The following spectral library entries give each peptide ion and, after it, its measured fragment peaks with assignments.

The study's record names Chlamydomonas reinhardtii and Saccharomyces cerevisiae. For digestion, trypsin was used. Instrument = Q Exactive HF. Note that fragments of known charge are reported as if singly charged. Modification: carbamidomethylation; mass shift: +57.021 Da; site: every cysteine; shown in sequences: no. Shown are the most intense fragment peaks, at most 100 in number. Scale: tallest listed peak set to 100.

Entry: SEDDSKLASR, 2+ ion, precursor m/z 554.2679
(128.071 : 15) / (129.103 : 100) / (131.624 : 15) / (147.113 : 47) / (157.061 : 18) /
(158.092 : 16) [y1-NH3] / (164.209 : 15) / (175.119 : 93) [y1] / (189.088 : 43) [a2] / (210.026 : 67) /
(217.082 : 55) [b2] / (225.314 : 35) / (225.337 : 12) / (272.171 : 88) / (333.186 : 25) [y3] /
(413.490 : 17) / (572.302 : 45) / (661.398 : 31) [y6] / (776.426 : 21) [y7] / (863.402 : 18) /
(891.450 : 79) [y8]
Conf.: 0.99

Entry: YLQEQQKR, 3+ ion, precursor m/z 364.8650
(84.045 : 11) [immonium E-H2O] / (84.081 : 16) [immonium K-NH3] / (85.011 : 5) / (86.097 : 35) [immonium L/I] / (87.056 : 2) /
(88.040 : 2) / (91.055 : 2) / (92.017 : 5) / (100.077 : 2) / (101.072 : 7) [immonium Q] /
(102.055 : 3) [immonium E] / (102.092 : 2) / (103.039 : 3) / (110.072 : 4) / (112.087 : 5) [immonium R-NH3] /
(116.071 : 1) / (119.050 : 6) / (120.066 : 2) / (120.081 : 4) / (122.081 : 20) /
(129.055 : 2) / (129.066 : 2) / (129.102 : 25) / (130.087 : 4) / (130.096 : 1) /
(131.118 : 7) / (134.993 : 5) / (136.076 : 100) [immonium Y] / (141.102 : 1) / (146.945 : 2) /
(147.044 : 6) / (147.113 : 7) / (150.988 : 5) / (152.985 : 2) / (153.066 : 1) /
(154.087 : 2) / (158.093 : 3) [y1-NH3] / (159.078 : 2) / (160.043 : 1) / (162.055 : 2) /
(168.999 : 3) / (173.129 : 3) / (174.055 : 3) / (175.119 : 33) [y1] / (178.054 : 1) /
(179.020 : 3) / (183.114 : 2) / (184.995 : 1) / (195.015 : 1) / (197.128 : 3) /
(201.125 : 2) / (204.138 : 2) / (206.910 : 2) / (207.113 : 3) / (208.616 : 1) /
(210.026 : 17) / (212.104 : 4) / (213.025 : 2) / (213.088 : 2) / (220.925 : 2) /
(225.124 : 4) / (225.427 : 4) / (230.114 : 2) / (240.099 : 4) / (240.134 : 3) /
(240.633 : 2) / (241.083 : 4) / (242.151 : 2) [LQ internal] / (245.011 : 1) / (249.160 : 20) [a2] /
(252.050 : 4) / (262.152 : 6) / (274.188 : 4) / (290.147 : 2) / (303.213 : 7) [y2] /
(313.667 : 4) / (322.187 : 7) / (369.142 : 3) / (389.214 : 3) / (391.204 : 3) /
(391.694 : 3) / (399.715 : 19) [y6-H2O(2+)] / (408.720 : 4) [y6(2+)] / (422.182 : 5) / (431.273 : 4) [y3] /
(447.744 : 4) / (465.262 : 5) [y7(2+)] / (489.287 : 1) / (525.281 : 1) / (535.273 : 1) /
(542.309 : 2) [y4-NH3] / (558.264 : 4) / (559.336 : 10) [y4] / (630.322 : 12) / (670.361 : 3) [y5-H2O] /
(671.346 : 2) [y5-NH3] / (688.375 : 21) [y5] / (799.409 : 40) [y6-NH3] / (816.430 : 2) [y6] / (1091.620 : 5)
Conf.: 0.99

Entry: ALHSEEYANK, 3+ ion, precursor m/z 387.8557
(84.045 : 13) [immonium E-H2O] / (84.081 : 15) [immonium K-NH3] / (85.029 : 2) / (86.097 : 10) [immonium L/I] / (87.056 : 3) [immonium N] /
(101.071 : 4) / (102.055 : 18) [immonium E] / (103.039 : 2) / (110.060 : 2) / (110.072 : 27) [immonium H] /
(112.087 : 3) / (114.056 : 2) / (115.087 : 3) / (116.071 : 5) / (120.081 : 3) /
(128.071 : 2) / (128.082 : 7) / (129.055 : 2) / (129.066 : 6) / (129.103 : 36) [y1-H2O] /
(130.050 : 16) / (130.087 : 11) [y1-NH3] / (134.994 : 2) / (136.076 : 45) [immonium Y] / (143.082 : 3) /
(147.044 : 2) / (147.077 : 42) / (147.113 : 16) [y1] / (152.071 : 2) / (157.097 : 2) /
(157.134 : 6) [a2] / (158.093 : 2) / (159.078 : 2) / (160.044 : 2) / (161.093 : 4) /
(166.062 : 3) / (167.082 : 2) / (169.133 : 6) / (175.072 : 6) / (175.119 : 9) /
(186.088 : 3) / (189.088 : 3) / (197.129 : 2) / (200.056 : 6) / (207.112 : 2) /
(209.093 : 2) / (210.026 : 2) / (210.977 : 5) / (216.135 : 1) / (217.134 : 2) /
(218.066 : 2) / (218.150 : 2) / (223.157 : 3) / (224.832 : 2) / (225.098 : 6) /
(226.119 : 9) / (228.136 : 2) / (228.987 : 2) / (229.120 : 2) / (234.125 : 3) /
(235.108 : 2) / (243.143 : 2) [y2-H2O] / (244.128 : 6) [y2-NH3] / (246.144 : 10) / (247.108 : 3) /
(250.640 : 15) / (251.150 : 12) / (255.637 : 3) / (261.156 : 16) [y2] / (297.156 : 3) /
(315.165 : 2) [y3-NH3] / (320.166 : 3) / (322.185 : 13) [b3] / (332.193 : 25) [y3] / (344.964 : 6) /
(354.143 : 2) [HSE internal] / (363.213 : 4) / (371.228 : 3) / (391.209 : 16) [b4-H2O] / (409.219 : 4) [b4] /
(439.233 : 1) / (483.185 : 3) [HSEE internal] / (489.218 : 3) [y8(2+)] / (495.257 : 13) [y4] / (500.274 : 13) /
(510.263 : 2) / (511.244 : 2) / (520.252 : 7) [b5-H2O] / (528.268 : 100) / (538.260 : 5) [b5] /
(559.289 : 5) / (586.297 : 2) / (599.343 : 17) / (627.339 : 11) / (643.319 : 4) /
(667.306 : 7) [b6] / (731.411 : 3) / (773.403 : 22) / (776.421 : 3) / (840.376 : 2) [y7]
Conf.: 0.99

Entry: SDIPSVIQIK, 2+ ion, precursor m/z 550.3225
(84.045 : 4) [immonium Q-NH3] / (84.082 : 8) [immonium K-NH3] / (85.011 : 4) / (86.097 : 100) [immonium L/I] / (87.045 : 4) /
(87.056 : 3) / (89.060 : 7) / (92.017 : 2) / (100.076 : 2) / (101.071 : 4) [immonium Q] /
(102.055 : 4) / (103.022 : 3) / (103.039 : 4) / (110.072 : 4) / (112.088 : 2) /
(115.050 : 2) / (115.087 : 3) / (118.999 : 3) / (120.081 : 25) / (128.082 : 2) /
(129.102 : 22) [y1-H2O] / (130.050 : 2) / (130.087 : 5) [y1-NH3] / (131.071 : 2) / (133.086 : 10) /
(134.993 : 6) / (136.076 : 14) / (143.118 : 20) / (147.077 : 3) / (147.113 : 12) [y1] /
(150.056 : 2) / (150.989 : 3) / (152.071 : 4) / (157.061 : 3) / (157.097 : 6) /
(157.134 : 3) / (158.093 : 2) / (159.077 : 2) / (159.092 : 2) / (167.082 : 2) /
(169.098 : 2) / (169.134 : 2) / (171.113 : 8) / (173.129 : 6) / (175.072 : 2) [a2] /
(175.119 : 14) / (177.113 : 3) / (178.053 : 6) / (183.114 : 2) / (183.150 : 3) /
(185.092 : 6) / (185.130 : 2) / (185.166 : 3) / (187.145 : 7) / (191.118 : 5) /
(197.129 : 3) / (199.181 : 4) / (200.140 : 2) / (201.124 : 13) / (203.020 : 4) /
(203.066 : 11) [b2] / (207.114 : 2) / (210.025 : 8) / (213.161 : 2) / (215.139 : 4) /
(219.113 : 18) / (221.130 : 2) / (225.387 : 2) / (229.119 : 2) / (233.150 : 3) /
(235.108 : 2) / (242.151 : 4) / (243.148 : 4) / (244.131 : 2) / (249.124 : 2) /
(260.196 : 4) [y2] / (266.150 : 3) [PSV-H2O internal] / (270.147 : 2) / (272.134 : 2) / (284.161 : 6) [PSV internal] /
(284.197 : 2) / (303.177 : 3) / (314.208 : 2) / (318.182 : 3) / (339.167 : 2) /
(370.248 : 2) / (371.230 : 3) [y3-NH3] / (388.255 : 3) [y3] / (397.246 : 3) [IPSV internal] / (414.211 : 4) /
(419.229 : 3) / (432.223 : 2) / (485.284 : 9) / (490.274 : 3) / (501.342 : 4) [y4] /
(525.306 : 9) [PSVIQ internal] / (600.410 : 4) [y5] / (638.390 : 5) [PSVIQI internal] / (687.439 : 11) [y6] / (784.493 : 57) [y7]
Conf.: 0.99

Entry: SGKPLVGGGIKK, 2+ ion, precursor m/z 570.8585
(84.045 : 4) / (84.081 : 16) [immonium K-NH3] / (85.011 : 2) / (86.097 : 9) [immonium L/I] / (87.056 : 2) /
(88.040 : 2) / (100.076 : 2) / (101.071 : 4) / (102.056 : 4) / (103.021 : 1) /
(103.039 : 4) / (110.072 : 5) / (112.051 : 1) / (112.087 : 2) / (114.055 : 2) /
(115.087 : 1) / (120.081 : 4) / (122.081 : 2) / (127.087 : 1) / (128.082 : 2) /
(129.066 : 3) / (129.102 : 100) [y1-H2O] / (130.087 : 5) [y1-NH3] / (134.994 : 2) / (136.063 : 2) /
(136.076 : 15) / (143.082 : 2) / (143.118 : 2) / (145.061 : 2) [b2] / (147.077 : 4) /
(147.113 : 15) [y1] / (152.071 : 2) / (157.098 : 3) / (158.093 : 2) / (159.078 : 4) /
(160.043 : 2) / (169.133 : 1) / (171.114 : 2) / (171.149 : 8) / (173.128 : 1) /
(175.073 : 4) / (175.119 : 10) / (178.053 : 4) / (183.150 : 3) / (185.093 : 1) /
(186.124 : 14) / (187.072 : 2) / (187.144 : 19) / (188.102 : 1) / (189.087 : 2) /
(199.073 : 1) / (199.146 : 2) / (201.124 : 3) / (210.026 : 4) / (211.110 : 1) /
(211.145 : 3) / (215.139 : 5) / (216.098 : 2) / (224.572 : 3) / (228.135 : 1) [GGI internal] /
(232.141 : 3) / (240.134 : 3) / (244.095 : 2) / (244.128 : 1) / (244.168 : 1) /
(255.145 : 2) [b3-H2O] / (258.145 : 3) / (273.156 : 5) [b3] / (275.208 : 3) [y2] / (293.114 : 2) /
(302.088 : 2) / (304.200 : 1) / (310.211 : 2) [PLV internal] / (320.127 : 3) / (331.683 : 1) /
(343.200 : 3) / (370.205 : 1) [b4] / (432.215 : 2) / (434.784 : 2) [y9(2+)] / (481.274 : 2) [PLVGGG internal] /
(483.229 : 2) / (498.832 : 2) [y10(2+)] / (546.335 : 2) / (559.357 : 8) [y6] / (582.364 : 1) [b6] /
(594.361 : 3) / (658.427 : 6) [y7] / (661.360 : 5) / (666.343 : 2) / (679.315 : 2) /
(680.363 : 12) / (715.409 : 2) / (722.458 : 3) / (771.511 : 2) [y8] / (790.407 : 3) /
(850.548 : 2) / (868.561 : 53) [y9] / (894.493 : 16) / (936.505 : 5) / (1140.553 : 4)
Conf.: 0.99

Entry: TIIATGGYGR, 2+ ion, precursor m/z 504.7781
(70.066 : 14) / (72.081 : 18) / (74.061 : 4) [a1] / (84.045 : 3) / (84.081 : 7) /
(85.011 : 2) / (86.097 : 44) [immonium L/I] / (88.040 : 2) / (92.017 : 2) / (101.071 : 7) /
(102.055 : 3) / (103.021 : 3) / (103.040 : 9) / (110.072 : 5) / (111.045 : 2) /
(112.087 : 3) [immonium R-NH3] / (115.087 : 2) / (117.055 : 2) / (120.081 : 23) / (128.107 : 6) /
(129.055 : 7) / (129.102 : 20) / (130.086 : 4) / (131.081 : 2) [TG-CO internal] / (134.994 : 3) /
(136.076 : 9) [immonium Y] / (138.092 : 2) / (140.107 : 2) / (142.123 : 2) / (143.118 : 3) /
(147.065 : 2) / (147.113 : 7) / (157.109 : 2) [y1-H2O] / (157.134 : 11) [IA-CO internal] / (158.093 : 7) [y1-NH3] /
(159.077 : 3) [TG internal] / (160.043 : 3) / (165.076 : 3) / (170.118 : 3) / (171.077 : 3) /
(171.113 : 2) / (172.133 : 2) / (173.129 : 12) / (175.088 : 2) / (175.119 : 40) [y1] /
(178.053 : 8) / (181.061 : 3) / (182.045 : 23) / (183.148 : 2) / (185.129 : 11) [IA internal] /
(185.166 : 3) / (187.144 : 100) [a2] / (197.129 : 3) [b2-H2O] / (199.072 : 3) / (199.109 : 3) /
(199.180 : 3) / (201.124 : 9) / (203.019 : 3) / (210.025 : 6) / (215.139 : 49) [b2] /
(216.098 : 3) [TGG internal] / (223.571 : 6) / (230.150 : 2) / (235.107 : 4) / (240.134 : 2) /
(245.079 : 2) / (246.044 : 6) / (262.152 : 4) / (263.070 : 20) / (263.102 : 6) /
(273.119 : 2) / (293.103 : 3) / (307.115 : 4) / (328.223 : 6) [b3] / (330.141 : 6) /
(332.164 : 3) [y7-H2O(2+)] / (350.124 : 3) / (358.161 : 4) / (388.708 : 3) [y8-H2O(2+)] / (390.210 : 3) /
(401.284 : 2) / (444.283 : 5) / (452.227 : 2) [y4] / (476.260 : 3) / (487.224 : 5) /
(488.209 : 4) / (509.247 : 18) [y5] / (528.826 : 2) / (532.280 : 2) / (576.292 : 6) /
(610.294 : 31) [y6] / (633.311 : 22) / (663.323 : 4) [y7-H2O] / (674.344 : 2) / (681.331 : 44) [y7] /
(730.444 : 4) / (746.394 : 18) / (776.405 : 2) [y8-H2O] / (794.415 : 52) [y8] / (944.461 : 2)
Conf.: 0.99